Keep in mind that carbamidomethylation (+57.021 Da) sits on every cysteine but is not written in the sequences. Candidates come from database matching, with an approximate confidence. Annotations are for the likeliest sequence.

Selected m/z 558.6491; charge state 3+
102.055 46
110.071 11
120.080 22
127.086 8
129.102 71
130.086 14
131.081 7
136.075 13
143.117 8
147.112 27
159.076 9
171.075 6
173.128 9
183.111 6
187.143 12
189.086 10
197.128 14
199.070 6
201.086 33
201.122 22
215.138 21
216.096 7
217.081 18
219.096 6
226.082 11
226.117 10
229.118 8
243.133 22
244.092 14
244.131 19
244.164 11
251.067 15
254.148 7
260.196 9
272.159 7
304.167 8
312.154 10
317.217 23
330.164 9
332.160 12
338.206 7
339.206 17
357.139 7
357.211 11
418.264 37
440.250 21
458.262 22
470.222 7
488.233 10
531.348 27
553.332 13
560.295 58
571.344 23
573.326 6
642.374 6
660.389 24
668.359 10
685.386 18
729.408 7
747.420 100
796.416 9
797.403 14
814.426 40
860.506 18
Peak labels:
- y1, 147.112
- y2, 260.196
- y3, 317.217
- y4, 418.264
- y5, 531.348
- y6, 660.389
- y7, 747.420
- y8, 860.506
- b3, 357.211
- b4, 458.262
- b5, 571.344
- b6, 685.386
- b7, 814.426
- y1-H2O, 129.102
- y1-NH3, 130.086
- y4-NH3 2+, 201.122
- y6-H2O, 642.374
- y7-H2O, 729.408
- b2-H2O, 226.117
- b4-H2O, 440.250
- b5-H2O, 553.332
- b6-NH3, 668.359
- b7-H2O, 796.416
- b7-NH3, 797.403
- int TG-CO, 131.081
- int TG, 159.076
- int IT-CO, 187.143
- int SE-CO, 189.086
- int IT-H2O, 197.128
- int SE-H2O, 199.070
- int IT, 215.138
- int NE-CO, 216.096
- int SE, 217.081
- int NE-H2O, 226.082
- int DI, 229.118
- int EL, 243.133
- int NE, 244.092
- int ITG-H2O, 254.148
- int ITG, 272.159
- int DIT-H2O, 312.154
- int DIT, 330.164
- immonium E, 102.055
Interpretation: KDITINELSEITGIK
Certainty: confident
Modified residues: none; Formula: C73H128N18O26; Theoretical neutral mass: 1672.9247 Da; Error: +0.5 ppm; Intensity explained: 73%; Bonds covered: 12 of 14; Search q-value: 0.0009; Source protein: SPbeta prophage-derived uncharacterized HTH-type transcriptional regulator YopS (yopS, O34766); Protein's organism: Bacillus subtilis; Measured neutral mass: 1672.925 Da

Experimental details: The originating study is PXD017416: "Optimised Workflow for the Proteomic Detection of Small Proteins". Biological source: Bacillus subtilis subsp. subtilis str. 168. The sample: strain: 168 trp+; material: cells (intracellular proteins); extract: Lys-C digest; method: Q Exactive, HCD. Fragmentation | HCD.